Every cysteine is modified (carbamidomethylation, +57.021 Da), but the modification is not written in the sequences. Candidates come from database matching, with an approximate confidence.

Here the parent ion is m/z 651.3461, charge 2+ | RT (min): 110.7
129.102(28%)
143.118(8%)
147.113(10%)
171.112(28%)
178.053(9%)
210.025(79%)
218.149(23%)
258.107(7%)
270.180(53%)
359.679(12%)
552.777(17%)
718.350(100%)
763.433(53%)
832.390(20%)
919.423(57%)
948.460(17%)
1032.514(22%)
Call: GLVISNPPYGER (fairly high)
Mods: none
Formula: C58H92N16O18
Theoretical neutral mass: 1300.6776 Da
Error: +0.1 ppm
Explained intensity: 55%
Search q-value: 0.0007
Organism: Pseudomonas putida
Marked peaks:
| m/z | ion |
|---|---|
| 718.350 | y6 |
| 919.423 | y8 |
| 270.180 | b3 |
| 171.112 | b2 |
| 1032.514 | y9 |
| 832.390 | y7 |
| 359.679 | y6++ |
| 143.118 | a2 |

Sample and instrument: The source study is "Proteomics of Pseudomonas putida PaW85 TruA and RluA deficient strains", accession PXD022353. The sample was prepared from Pseudomonas putida KT2440. Conditions of this sample: strain: PaW85 (KT2440 isogenic); material: whole cells; genotype: wild type; medium: M9 glucose + casamino acids; time: mid-log phase. The protease here was trypsin. What were the spectra measured on? LTQ Orbitrap XL.